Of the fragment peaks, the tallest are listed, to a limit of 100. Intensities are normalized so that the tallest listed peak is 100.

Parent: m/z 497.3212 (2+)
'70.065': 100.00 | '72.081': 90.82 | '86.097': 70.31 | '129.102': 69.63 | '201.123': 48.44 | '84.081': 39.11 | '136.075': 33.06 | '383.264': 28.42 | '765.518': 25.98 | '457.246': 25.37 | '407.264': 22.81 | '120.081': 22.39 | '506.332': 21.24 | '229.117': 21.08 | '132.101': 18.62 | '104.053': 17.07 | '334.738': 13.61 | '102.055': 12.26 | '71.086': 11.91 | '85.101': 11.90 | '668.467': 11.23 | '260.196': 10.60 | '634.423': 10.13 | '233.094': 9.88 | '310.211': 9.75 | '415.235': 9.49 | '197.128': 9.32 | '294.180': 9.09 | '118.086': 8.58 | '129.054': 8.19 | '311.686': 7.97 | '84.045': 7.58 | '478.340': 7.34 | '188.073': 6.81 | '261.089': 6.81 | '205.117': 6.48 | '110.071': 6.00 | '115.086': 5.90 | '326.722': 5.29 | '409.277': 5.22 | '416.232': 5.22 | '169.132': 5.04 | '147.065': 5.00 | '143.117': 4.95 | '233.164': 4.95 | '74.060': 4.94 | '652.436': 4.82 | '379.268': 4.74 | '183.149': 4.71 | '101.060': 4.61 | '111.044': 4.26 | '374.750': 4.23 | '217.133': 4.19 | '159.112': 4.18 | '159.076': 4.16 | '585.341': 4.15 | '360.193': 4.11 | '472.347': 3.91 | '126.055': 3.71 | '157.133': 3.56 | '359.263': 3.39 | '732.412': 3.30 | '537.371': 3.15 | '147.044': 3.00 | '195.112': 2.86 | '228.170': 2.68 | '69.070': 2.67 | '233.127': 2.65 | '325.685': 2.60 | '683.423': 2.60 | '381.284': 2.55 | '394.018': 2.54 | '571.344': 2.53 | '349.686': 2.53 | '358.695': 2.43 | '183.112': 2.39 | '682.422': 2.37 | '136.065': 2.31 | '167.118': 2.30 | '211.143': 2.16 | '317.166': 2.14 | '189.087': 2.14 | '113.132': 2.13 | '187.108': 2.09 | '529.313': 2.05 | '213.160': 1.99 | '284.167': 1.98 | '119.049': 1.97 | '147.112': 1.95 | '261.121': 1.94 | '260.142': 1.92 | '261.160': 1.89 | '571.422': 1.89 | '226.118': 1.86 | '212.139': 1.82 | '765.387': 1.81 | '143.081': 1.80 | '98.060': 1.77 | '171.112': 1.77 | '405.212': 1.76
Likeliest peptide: VEPPVLVKL
Conf.: very high
Modifications: none
Formula: C48H84N10O12
Monoisotopic mass: 992.6270 Da
Precursor error: +0.8 ppm
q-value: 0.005
Source protein: GAS2-like protein 3 (GAS2L3, Q86XJ1)
Neutral mass: 992.628 Da
Matched peaks: 132.101 is y_1 | 260.196 is y_2 | 359.263 is y_3 | 472.347 is y_4 | 668.467 is y_6 | 334.738 is y_6^2 | 765.518 is y_7 | 383.264 is y_7^2 | 229.117 is b_2 | 374.750 is y_7-17^2 | 405.212 is b_4-18 | 201.123 is a_2 | 167.118 is int PP-28 | 169.132 is int PV-28 | 195.112 is int PP | 197.128 is int PV | 213.160 is int VL | 228.170 is int VK | 294.180 is int PPV | 310.211 is int PVL | 407.264 is int PPVL | 409.277 is int PVLV | 506.332 is int PPVLV | 537.371 is int PVLVK | 634.423 is int PPVLVK | 70.065 is Imm-P | 72.081 is Imm-V | 84.045 is Imm-E-18 | 84.081 is Imm-K-17 | 86.097 is Imm-L/I | 102.055 is Imm-E

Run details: Species sampled: Homo sapiens. Conditions of this sample: material: kidney tumour tissue; clinical group: renal cell carcinoma; extract: HLA class I immunopeptides (W6/32 immunoprecipitation); fraction: 6. Take into account that no protease digestion was applied to these peptides. MS instrument: Q Exactive HF.